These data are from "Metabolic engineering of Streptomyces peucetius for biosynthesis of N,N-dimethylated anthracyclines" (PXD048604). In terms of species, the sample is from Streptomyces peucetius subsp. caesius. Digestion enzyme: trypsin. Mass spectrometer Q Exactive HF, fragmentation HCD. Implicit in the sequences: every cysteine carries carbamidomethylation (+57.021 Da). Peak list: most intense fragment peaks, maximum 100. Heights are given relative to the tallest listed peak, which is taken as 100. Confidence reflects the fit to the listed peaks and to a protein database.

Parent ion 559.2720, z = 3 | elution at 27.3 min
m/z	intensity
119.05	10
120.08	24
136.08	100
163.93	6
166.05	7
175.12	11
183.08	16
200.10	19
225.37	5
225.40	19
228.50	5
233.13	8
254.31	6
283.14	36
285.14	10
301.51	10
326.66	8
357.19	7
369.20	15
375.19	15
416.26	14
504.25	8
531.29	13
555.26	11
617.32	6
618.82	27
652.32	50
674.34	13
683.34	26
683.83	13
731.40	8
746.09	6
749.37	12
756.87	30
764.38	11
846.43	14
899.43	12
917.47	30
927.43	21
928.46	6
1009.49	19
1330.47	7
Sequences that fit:
1. YFEARPYPPGEHGR | 99%
Mods: none | Precursor error: +2.3 ppm | Matched intensity: 64% | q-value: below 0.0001 | Source protein: Small ribosomal subunit protein uS4 (rpsD, A0ABY6I291) | Residues: 26-39 | Residues whose order the peaks leave open: A4-R5, G10-E11, H12-G13
Explained peaks: imm F (120.08) | imm Y (136.08) | y1 (175.12) | a2 (283.14) | y6++ (326.66) | internal EAR (357.19) | y3 (369.20) | y7++ (375.19) | internal FEAR (504.25) | y5 (555.26) | y11++ (618.82) | y6 (652.32) | y12-H2O++ (674.34) | y12++ (683.34) | y7 (749.37) | y13++ (756.87) | b6 (764.38) | b7 (927.43) | y9 (1009.49)